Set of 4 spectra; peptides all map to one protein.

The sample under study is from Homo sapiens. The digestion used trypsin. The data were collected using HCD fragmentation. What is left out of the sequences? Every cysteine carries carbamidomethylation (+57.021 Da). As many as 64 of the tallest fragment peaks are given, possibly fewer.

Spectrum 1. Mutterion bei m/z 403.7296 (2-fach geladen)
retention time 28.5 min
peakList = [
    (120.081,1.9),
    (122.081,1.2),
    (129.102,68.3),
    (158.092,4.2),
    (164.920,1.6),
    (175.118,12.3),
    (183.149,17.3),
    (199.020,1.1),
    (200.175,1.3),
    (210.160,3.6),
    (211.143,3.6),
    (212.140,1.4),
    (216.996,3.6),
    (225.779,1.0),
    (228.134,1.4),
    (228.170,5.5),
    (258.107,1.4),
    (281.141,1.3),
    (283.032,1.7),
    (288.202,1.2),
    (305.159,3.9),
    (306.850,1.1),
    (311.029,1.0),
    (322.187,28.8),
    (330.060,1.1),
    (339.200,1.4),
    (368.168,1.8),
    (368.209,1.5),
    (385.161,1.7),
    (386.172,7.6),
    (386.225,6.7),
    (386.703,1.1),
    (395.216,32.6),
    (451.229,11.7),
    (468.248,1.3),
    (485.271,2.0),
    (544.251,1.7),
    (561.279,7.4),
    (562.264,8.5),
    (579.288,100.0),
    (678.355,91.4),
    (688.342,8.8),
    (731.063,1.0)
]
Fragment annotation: 120.08 immonium F | 158.09 y1-NH3 | 175.12 y1 | 200.18 a2 | 210.16 b2-H2O | 211.14 b2-NH3 | 228.13 internal VQ | 228.17 b2 | 258.11 internal QE | 281.14 y4-H2O++ | 305.16 y2-NH3 | 322.19 y2 | 339.20 b3-NH3 | 395.22 precursor-NH3++ | 451.23 y3 | 468.25 b4-NH3 | 485.27 b4 | 561.28 y4-H2O | 562.26 y4-NH3 | 579.29 y4 | 678.36 y5
Putative IDs: {"KVQEFR": 0.99}

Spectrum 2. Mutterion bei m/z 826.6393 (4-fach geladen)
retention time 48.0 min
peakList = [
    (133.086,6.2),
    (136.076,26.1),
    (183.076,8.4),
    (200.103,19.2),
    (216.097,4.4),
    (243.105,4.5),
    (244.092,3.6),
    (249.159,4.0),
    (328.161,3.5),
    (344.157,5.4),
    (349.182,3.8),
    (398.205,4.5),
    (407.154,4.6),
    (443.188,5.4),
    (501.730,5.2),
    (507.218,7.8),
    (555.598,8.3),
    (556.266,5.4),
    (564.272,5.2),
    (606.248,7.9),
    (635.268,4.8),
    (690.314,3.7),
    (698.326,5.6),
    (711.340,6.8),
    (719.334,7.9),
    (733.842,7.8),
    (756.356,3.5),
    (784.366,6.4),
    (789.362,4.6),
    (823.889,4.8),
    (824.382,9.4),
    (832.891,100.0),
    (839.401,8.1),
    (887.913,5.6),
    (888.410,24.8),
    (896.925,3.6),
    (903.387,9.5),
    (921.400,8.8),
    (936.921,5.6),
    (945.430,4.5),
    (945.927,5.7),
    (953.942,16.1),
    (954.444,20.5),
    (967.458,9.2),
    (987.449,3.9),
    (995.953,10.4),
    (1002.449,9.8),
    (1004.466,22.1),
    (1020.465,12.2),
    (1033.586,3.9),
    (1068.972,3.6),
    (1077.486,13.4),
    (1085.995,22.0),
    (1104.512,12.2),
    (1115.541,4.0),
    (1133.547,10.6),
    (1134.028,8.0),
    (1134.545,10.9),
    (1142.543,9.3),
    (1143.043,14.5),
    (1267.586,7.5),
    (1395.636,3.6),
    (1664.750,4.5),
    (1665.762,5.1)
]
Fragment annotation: 136.08 immonium Y | 183.08 b2-NH3 | 200.10 b2 | 216.10 internal TN | 244.09 internal QD | 328.16 b3 | 344.16 internal TNQ | 349.18 y3 | 398.21 internal QPTA | 407.15 internal QDY | 443.19 b4 | 507.22 internal YTNQ | 555.60 y14+++ | 564.27 y5 | 606.25 b5 | 698.33 y11++ | 711.34 y6 | 719.33 b6 | 733.84 y12++ | 784.37 y13++ | 823.89 y14-H2O++ | 824.38 y14-NH3++ | 832.89 y14++ | 839.40 y7 | 887.91 y15-H2O++ | 888.41 y15-NH3++ | 896.93 y15++ | 903.39 b8-H2O | 921.40 b8 | 945.43 y16-NH3++ | 945.93 y16-NH3++ iso1 | 953.94 y16++ | 954.44 y24+++ | 967.46 y8 | 995.95 y17-NH3++ | 1002.45 b9-H2O | 1004.47 y17++ | 1020.47 b9 | 1077.49 y18-NH3++ | 1086.00 y18++ | 1104.51 y9 | 1115.54 b10-H2O | 1133.55 b10 | 1134.03 y19-NH3++ | 1134.55 b10 iso1 | 1142.54 y19++ | 1143.04 y19++ iso1 | 1267.59 y10 | 1395.64 y11
Putative IDs: {"AQQDYLN[Deamidated]SVIYTNQPTAQYHQQFNTSSR": 0.99}

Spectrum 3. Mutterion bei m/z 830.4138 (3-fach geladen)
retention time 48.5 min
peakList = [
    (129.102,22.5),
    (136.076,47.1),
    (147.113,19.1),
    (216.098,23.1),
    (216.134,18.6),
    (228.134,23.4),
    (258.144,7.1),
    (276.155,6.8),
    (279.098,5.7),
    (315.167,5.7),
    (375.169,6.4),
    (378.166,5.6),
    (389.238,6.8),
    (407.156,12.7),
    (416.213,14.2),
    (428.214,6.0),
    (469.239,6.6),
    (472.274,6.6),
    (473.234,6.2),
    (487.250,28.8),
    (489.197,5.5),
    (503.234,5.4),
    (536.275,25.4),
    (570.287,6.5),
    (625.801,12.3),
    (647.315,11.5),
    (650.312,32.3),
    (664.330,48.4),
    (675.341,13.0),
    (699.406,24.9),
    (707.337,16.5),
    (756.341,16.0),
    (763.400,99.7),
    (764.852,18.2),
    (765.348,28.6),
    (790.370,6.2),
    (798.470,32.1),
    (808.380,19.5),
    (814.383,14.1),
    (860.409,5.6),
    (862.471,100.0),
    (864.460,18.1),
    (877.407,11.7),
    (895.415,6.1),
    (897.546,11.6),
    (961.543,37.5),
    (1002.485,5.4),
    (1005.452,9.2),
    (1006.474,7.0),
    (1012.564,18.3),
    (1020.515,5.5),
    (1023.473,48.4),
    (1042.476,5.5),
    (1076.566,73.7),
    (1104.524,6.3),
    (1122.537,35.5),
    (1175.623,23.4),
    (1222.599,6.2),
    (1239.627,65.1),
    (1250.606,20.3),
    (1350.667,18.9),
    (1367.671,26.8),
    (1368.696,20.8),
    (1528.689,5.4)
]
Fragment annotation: 129.10 y1-H2O | 136.08 immonium Y | 147.11 y1 | 216.10 internal SQ | 216.13 b2 | 228.13 internal QV | 258.14 y2-H2O | 276.16 y2 | 279.10 internal YD | 315.17 internal SQV | 375.17 internal VQM[Oxidation] | 378.17 internal YDV | 389.24 y3 | 407.16 internal QYD | 416.21 b4 | 469.24 b5-H2O | 472.27 y4-CH4SO | 487.25 b5 | 503.23 b10-H2O++ | 536.28 y4 | 625.80 b12++ | 650.31 b6 | 664.33 y5 | 675.34 y11-H2O++ | 699.41 y6-CH4SO | 707.34 b7 | 756.34 b14-NH3++ | 763.40 y6 | 764.85 b14++ | 765.35 b14++ iso1 | 790.37 b8-H2O | 798.47 y7-CH4SO | 808.38 b8 | 814.38 b15++ | 862.47 y7 | 877.41 b9-H2O | 895.42 b9 | 961.54 y8 | 1005.45 b10-H2O | 1012.56 y9-CH4SO | 1023.47 b10 | 1042.48 b19-NH3++ | 1076.57 y9 | 1104.52 b11-H2O | 1122.54 b11 | 1175.62 y10-CH4SO | 1222.60 y10-NH3 | 1239.63 y10 | 1250.61 b12 | 1350.67 y11-NH3 | 1367.67 y11 | 1528.69 b14
Putative IDs: {"SKEAAYGTSQVQYDVVVQM[Oxidation]LEK": 0.99}

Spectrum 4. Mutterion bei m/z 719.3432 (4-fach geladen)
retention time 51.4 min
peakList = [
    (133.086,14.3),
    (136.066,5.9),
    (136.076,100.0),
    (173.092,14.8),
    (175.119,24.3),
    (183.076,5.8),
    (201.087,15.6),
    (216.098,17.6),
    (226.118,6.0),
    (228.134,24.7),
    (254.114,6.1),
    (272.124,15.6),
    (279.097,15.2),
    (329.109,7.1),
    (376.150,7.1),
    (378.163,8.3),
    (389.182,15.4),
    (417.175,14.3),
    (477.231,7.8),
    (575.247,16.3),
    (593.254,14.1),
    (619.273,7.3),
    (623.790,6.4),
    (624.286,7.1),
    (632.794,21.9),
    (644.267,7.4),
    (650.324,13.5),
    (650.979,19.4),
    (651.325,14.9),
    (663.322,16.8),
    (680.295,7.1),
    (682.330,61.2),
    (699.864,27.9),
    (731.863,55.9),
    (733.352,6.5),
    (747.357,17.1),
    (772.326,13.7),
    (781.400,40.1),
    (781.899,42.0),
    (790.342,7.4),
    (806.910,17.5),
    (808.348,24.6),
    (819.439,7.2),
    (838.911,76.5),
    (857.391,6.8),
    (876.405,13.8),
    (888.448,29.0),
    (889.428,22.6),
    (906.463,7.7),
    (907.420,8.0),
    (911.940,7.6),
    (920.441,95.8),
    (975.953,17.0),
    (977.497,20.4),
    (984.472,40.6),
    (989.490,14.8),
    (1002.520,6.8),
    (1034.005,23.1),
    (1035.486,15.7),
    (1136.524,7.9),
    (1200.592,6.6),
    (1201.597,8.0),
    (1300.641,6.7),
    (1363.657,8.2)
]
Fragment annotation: 136.08 immonium Y | 173.09 a2 | 175.12 y1 | 183.08 b2-H2O | 201.09 b2 | 216.10 internal SQ | 228.13 internal QV | 254.11 b3-H2O | 272.12 b3 | 279.10 internal YD | 378.16 internal YDV | 389.18 internal QM[Oxidation]L | 417.18 b4-H2O | 477.23 internal YDVV | 575.25 b6-H2O | 593.25 b6 | 619.27 y5 | 623.79 y10-H2O++ | 624.29 y10-NH3++ | 632.79 y10++ | 680.30 b7 | 682.33 y11++ | 699.86 y12-CH4SO++ | 731.86 y12++ | 747.36 y6 | 781.40 y13++ | 781.90 y13++ iso1 | 790.34 b8-H2O | 806.91 y14-CH4SO++ | 808.35 b8 | 838.91 y14++ | 876.41 y7 | 888.45 y15-CH4SO++ | 907.42 b9 | 920.44 y15++ | 975.95 y16-NH3++ | 984.47 y16++ | 989.49 y8 | 1034.01 y17++ | 1136.52 y9 | 1200.59 y10-CH4SO | 1201.60 y10-CH4SO iso1 | 1363.66 y11
Putative IDs: {"EAAYGTSQVQYDVVVQM[Oxidation]LEKEEADR": 0.99}

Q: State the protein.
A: RIB43A-like with coiled-coils protein 1 (RIBC1, Q8N443).

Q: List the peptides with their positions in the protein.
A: SKEAAYGTSQVQYDVVVQMLEK (61-82), EAAYGTSQVQYDVVVQMLEKEEADR (63-87), KVQEFR (94-99), AQQDYLNSVIYTNQPTAQYHQQFNTSSR (352-379).

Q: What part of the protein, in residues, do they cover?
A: Out of 379 residues, 61; that is 16%.